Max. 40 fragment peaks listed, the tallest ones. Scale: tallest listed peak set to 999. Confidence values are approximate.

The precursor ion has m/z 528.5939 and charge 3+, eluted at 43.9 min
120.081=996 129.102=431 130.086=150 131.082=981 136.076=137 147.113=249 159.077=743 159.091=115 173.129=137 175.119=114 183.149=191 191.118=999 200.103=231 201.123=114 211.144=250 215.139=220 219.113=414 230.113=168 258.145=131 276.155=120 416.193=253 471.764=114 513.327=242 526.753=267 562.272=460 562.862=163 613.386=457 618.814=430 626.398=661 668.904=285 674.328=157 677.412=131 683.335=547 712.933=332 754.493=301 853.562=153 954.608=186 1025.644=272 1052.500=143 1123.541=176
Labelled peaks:
y(1)	147.113
y(2)	276.155
y(9)	1052.500
y(9)++	526.753
y(10)	1123.541
y(10)++	562.272
y(11)++	618.814
y(12)++	683.335
b(2)	219.113
y(1)-H2O	129.102
y(1)-NH3	130.086
y(2)-H2O	258.145
y(12)-H2O++	674.328
a(2)	191.118
F immonium	120.081
Y immonium	136.076
Candidate peptides: {"AFELAGYGRDEVEK": 0.90}
Theoretical neutral mass: 1582.7627 Da
Mass error: -1.8 ppm
Matched intensity: 46%
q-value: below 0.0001
Source protein: Aspartate--tRNA(Asp/Asn) ligase (aspS, A1B431)
Residues: 503-516
Apparently also in the isolation window: SAAQTVATVKPLQIR (3+), giving b(2) 159.077, y(1) 175.119, b(3) 230.113, y(5) 626.398, y(6) 754.493, y(7) 853.562, y(8) 954.608, y(9) 1025.644

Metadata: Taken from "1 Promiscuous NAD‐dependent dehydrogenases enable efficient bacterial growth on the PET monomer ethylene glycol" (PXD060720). organism=Paracoccus denitrificans SD1. Experimental condition: material: cells. Digestion enzyme: trypsin. Which instrument and fragmentation? Orbitrap Exploris 480 and HCD.